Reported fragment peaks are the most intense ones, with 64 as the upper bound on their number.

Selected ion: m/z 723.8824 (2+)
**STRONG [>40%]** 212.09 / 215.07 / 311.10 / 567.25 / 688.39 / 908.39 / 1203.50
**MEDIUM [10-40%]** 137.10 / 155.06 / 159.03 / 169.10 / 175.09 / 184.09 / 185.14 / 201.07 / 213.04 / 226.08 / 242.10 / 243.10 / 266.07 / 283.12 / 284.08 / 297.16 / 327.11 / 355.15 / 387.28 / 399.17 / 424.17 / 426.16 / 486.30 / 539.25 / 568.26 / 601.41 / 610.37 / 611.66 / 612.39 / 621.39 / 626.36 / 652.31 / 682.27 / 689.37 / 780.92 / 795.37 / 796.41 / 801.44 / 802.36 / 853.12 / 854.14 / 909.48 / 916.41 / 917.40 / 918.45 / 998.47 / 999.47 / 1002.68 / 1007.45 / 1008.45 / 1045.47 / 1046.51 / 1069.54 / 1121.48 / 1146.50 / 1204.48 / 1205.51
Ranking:
* IDPNVLLDPADEK[Label:13C(6)15N(2)], probability 99%
Modified residues: a heavy SILAC label on K13
Calculated mass: 1445.7493 Da
Precursor mass error: +0.6 ppm
Matched intensity: 29%
Protein: RNA polymerase II-associated factor 1 homolog (PAF1, Q8N7H5)
Residues: 94-106
Organism: Homo sapiens
Order not shown by the fragments: I1-P3, P9-A10
Explained peaks: 137.10: y1-H2O+, 155.06: y1+, 201.07: a2+, 284.08: y2+, 399.17: y3+, 539.25: b5+, 567.25: y5+, 568.26: y5+ 13C, 652.31: b6+, 682.27: y6+, 795.37: y7+, 908.39: y8+, 909.48: y8+ 13C, 1007.45: y9+, 1008.45: y9+ 13C, 1121.48: y10+, 1146.50: b11-NH3+

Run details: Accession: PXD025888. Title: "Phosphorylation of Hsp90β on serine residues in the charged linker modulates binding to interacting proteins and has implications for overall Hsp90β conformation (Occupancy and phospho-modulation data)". Organism(s): Homo sapiens. Tandem mass spectra were obtained on Orbitrap Fusion. MS2 resolution: low (0.5 m/z tolerance).